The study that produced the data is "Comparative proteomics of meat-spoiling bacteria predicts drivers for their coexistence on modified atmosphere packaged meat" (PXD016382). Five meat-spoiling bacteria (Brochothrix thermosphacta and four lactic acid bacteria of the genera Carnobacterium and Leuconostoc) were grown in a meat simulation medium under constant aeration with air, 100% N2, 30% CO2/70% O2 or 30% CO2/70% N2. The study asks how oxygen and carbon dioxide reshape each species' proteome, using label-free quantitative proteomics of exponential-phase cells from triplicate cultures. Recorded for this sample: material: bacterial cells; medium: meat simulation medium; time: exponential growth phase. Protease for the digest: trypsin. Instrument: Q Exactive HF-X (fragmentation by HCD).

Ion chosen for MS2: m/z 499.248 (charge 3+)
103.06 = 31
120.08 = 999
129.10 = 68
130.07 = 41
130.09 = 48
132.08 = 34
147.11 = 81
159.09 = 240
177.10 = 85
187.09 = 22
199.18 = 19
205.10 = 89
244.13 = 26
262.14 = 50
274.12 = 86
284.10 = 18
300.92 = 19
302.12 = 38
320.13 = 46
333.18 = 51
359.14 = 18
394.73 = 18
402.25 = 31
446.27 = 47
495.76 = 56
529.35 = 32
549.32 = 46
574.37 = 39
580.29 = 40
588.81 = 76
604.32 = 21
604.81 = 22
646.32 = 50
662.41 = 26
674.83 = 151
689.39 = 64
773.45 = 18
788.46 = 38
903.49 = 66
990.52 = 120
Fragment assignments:
ion	m/z
imm F	120.08
imm W	159.09
y12++	674.83
y9	990.52
b2	205.10
internal-WS	274.12
a2	177.10
y1	147.11
y10++	588.81
y1-H2O	129.10
y8	903.49
y6	689.39
y9++	495.76
y3	333.18
y11++	646.32
y2	262.14
y1-NH3	130.09
y4	446.27
b3	320.13
y10-NH3++	580.29
y5	574.37
y7	788.46
b3-H2O	302.12
y2-H2O	244.13
b2-H2O	187.09
internal-GDW	359.14
y7++	394.73
Suggested sequence: FGDWSDVDKLADK
How sure: 0.99
PTMs: none
Chemical formula: C67H98N16O23
Matched intensity: 88%
Bond coverage: 12 of 12
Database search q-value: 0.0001
Neutral mass: 1494.722 Da